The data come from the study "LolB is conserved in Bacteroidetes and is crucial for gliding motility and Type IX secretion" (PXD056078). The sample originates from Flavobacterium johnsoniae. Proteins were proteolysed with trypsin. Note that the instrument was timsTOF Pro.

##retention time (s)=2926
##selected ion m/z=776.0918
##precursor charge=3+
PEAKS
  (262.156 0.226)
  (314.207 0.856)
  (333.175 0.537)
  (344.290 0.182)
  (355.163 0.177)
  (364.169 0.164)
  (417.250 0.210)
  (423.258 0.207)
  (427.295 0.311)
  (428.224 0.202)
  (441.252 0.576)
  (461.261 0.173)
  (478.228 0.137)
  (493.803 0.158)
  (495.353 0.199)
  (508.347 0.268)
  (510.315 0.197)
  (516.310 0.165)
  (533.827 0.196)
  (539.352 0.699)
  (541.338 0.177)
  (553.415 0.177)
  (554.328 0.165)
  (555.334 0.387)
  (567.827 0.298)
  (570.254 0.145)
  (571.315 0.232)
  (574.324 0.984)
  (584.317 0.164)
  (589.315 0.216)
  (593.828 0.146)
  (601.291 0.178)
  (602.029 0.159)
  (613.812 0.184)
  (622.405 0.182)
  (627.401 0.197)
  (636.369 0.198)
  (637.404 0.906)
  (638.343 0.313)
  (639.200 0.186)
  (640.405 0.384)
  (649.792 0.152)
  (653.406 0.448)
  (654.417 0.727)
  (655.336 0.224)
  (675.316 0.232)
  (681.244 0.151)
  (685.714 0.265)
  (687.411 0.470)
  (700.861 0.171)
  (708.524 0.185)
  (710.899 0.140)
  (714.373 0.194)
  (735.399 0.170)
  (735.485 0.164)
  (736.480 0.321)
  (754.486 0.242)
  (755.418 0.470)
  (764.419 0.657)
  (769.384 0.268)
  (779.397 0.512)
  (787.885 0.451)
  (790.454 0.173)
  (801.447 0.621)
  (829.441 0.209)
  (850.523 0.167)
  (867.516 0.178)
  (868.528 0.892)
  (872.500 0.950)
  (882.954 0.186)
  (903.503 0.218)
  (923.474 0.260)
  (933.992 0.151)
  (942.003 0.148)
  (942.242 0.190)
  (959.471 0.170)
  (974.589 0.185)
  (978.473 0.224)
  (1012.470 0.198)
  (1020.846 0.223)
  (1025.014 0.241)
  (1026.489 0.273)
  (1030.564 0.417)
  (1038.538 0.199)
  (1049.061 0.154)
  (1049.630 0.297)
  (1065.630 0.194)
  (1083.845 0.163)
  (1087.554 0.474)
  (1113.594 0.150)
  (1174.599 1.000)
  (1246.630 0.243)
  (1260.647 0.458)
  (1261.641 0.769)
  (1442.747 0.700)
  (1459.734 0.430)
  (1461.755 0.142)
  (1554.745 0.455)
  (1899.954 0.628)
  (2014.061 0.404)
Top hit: TIVINLVNPTSSGGTANLLQDAK
Match confidence: 0.99
Modified residues: none
Formula: C100H172N28O35
Precursor error: -0.2 ppm
Matched intensity: 35%
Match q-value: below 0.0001
Source protein: DUF4270 domain-containing protein (SAMN05444388_10815, A0A1M5R535)
Location: 302-324
Order not shown by the fragments: T1-V3, V7-N8, P9-T10, G14-T15, L19-Q20, D21-K23
Annotation:
b3	314.207
y3	333.175
b4	427.295
y8-NH3++	428.224
b5	541.338
y5	574.324
b6-NH3	637.404
b6	654.417
y6	687.411
b7-H2O	735.485
y7	801.447
b8	867.516
y8	872.500
y10	1030.564
b10	1065.630
y11	1087.554
y12	1174.599
y13	1261.641
y15	1459.734
y19	1899.954